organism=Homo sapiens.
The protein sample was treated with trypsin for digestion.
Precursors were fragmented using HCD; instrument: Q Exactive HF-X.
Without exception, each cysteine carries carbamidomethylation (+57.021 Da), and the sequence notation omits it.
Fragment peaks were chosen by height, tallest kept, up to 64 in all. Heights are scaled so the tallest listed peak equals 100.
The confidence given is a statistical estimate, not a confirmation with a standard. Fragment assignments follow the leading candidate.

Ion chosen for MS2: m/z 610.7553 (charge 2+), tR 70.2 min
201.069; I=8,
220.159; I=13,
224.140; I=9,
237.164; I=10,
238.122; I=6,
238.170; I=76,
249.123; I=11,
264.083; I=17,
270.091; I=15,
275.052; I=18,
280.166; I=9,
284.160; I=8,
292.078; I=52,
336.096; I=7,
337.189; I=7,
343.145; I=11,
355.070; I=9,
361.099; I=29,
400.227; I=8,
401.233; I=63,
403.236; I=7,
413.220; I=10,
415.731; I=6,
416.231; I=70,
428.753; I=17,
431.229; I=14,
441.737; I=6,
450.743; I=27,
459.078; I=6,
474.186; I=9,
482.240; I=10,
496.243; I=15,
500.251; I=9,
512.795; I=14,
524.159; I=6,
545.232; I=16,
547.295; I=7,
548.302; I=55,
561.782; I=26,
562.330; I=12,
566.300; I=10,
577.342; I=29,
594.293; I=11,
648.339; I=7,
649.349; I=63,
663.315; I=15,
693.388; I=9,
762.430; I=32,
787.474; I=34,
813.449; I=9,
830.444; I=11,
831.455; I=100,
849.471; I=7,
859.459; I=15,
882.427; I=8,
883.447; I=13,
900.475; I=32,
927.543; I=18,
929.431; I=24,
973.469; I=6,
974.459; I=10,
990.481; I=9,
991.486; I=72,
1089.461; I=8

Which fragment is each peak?
238.170 -> y2 | 401.233 -> y3 | 548.302 -> y4 | 649.349 -> y5 | 762.430 -> y6 | 929.431 -> y7 | 1089.461 -> y8 | 545.232 -> y8++ | 292.078 -> b2 | 459.078 -> b3 | 220.159 -> y2-H2O | 831.455 -> y7-H3PO4 | 416.231 -> y7-H3PO4++ | 991.486 -> y8-H3PO4 | 496.243 -> y8-H3PO4++ | 361.099 -> b3-H3PO4 | 474.186 -> b4-H3PO4 | 264.083 -> a2 | 249.123 -> int TF

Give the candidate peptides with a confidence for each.
MCS[Phospho]LTFYSK[Label:2H(4)]
Estimated probability: 99%
Lower-ranked matches: none in contention

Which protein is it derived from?
Zinc finger protein 384 (ZNF384, Q8TF68), residues 232 to 240.

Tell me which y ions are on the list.
y2, y3, y4, y5, y6, y7 and y8.